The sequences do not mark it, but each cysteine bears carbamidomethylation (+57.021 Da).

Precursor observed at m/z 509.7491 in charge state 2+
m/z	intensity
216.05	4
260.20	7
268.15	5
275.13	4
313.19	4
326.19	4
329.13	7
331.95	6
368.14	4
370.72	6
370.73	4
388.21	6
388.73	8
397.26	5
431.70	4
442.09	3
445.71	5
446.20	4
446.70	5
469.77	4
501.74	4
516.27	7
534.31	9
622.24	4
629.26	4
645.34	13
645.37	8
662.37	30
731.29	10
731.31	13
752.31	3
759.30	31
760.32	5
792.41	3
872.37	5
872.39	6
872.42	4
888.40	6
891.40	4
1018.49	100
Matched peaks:
- 260.20: y2 +IK
- 397.26: y3 +H
- 534.31: y4 +H
- 662.37: y5 +Q
- 622.24: b4
- 759.30: b5 +H
- 872.39: b6 +I
- 645.34: y5-NH3
- 329.13: a2
- 731.31: a5
- 1018.49: precursor
- 388.21: int HHI
- 516.27: int LQHH
First choice: Y[Phospho]LQHHIK - 0.99
Modifications: phosphorylation on Y1 | Molecular formula: C44H68N13O13P | Monoisotopic mass: 1017.4797 Da | Precursor mass error: +3.9 ppm | Explained intensity: 65% | Bonds covered: 5 of 6 | From protein: E3 ubiquitin-protein ligase ZFP91 (ZFP91, Q96JP5) | Protein positions: 327-333 | Protein's organism: Homo sapiens | Order not shown by the fragments: Y1-L2

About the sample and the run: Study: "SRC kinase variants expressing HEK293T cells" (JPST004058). Source species: Homo sapiens. For digestion, trypsin was used.